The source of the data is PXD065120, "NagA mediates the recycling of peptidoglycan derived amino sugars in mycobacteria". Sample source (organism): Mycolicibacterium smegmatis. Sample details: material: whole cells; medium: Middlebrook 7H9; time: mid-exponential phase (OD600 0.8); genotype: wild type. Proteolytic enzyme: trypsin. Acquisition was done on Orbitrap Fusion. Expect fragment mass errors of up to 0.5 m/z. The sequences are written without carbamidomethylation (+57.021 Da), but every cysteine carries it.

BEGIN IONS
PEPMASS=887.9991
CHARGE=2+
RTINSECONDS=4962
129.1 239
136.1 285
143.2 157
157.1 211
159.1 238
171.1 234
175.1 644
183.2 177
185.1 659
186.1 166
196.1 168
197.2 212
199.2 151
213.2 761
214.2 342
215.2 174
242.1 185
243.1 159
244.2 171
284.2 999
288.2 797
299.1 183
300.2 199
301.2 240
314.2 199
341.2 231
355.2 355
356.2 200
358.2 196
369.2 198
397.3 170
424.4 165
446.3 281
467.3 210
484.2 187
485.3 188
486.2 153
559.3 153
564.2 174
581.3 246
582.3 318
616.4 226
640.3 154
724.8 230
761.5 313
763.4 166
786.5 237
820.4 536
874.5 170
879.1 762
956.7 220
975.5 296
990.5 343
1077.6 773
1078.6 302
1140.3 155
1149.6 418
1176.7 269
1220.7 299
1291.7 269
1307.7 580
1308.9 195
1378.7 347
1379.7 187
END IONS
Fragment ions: 175.1 y1 +R, 288.2 y2 +L, 761.5 y7, 874.5 y8 +L, 975.5 y9 +T, 1149.6 y11 +SS, 1220.7 y12 +A, 1307.7 y13 +S, 1378.7 y14 +A, 213.2 b2 +LV, 284.2 b3 +A, 397.3 b4 +I, 157.1 y1-H2O, 185.1 a2, 879.1 precursor-H2O++, 1308.9 y13 13C, 1379.7 y14 13C
Candidate peptides:
1. LVAIASASSTLGTVTDLR | 99%
Modified residues: none; Formula: C76H135N21O27; Monoisotopic mass: 1773.9836 Da; Intensity explained: 41%; Protein match: Aminotransferase/cysteine desulfurase (MSMEI_6196, I7GAN2); Organism: Mycolicibacterium smegmatis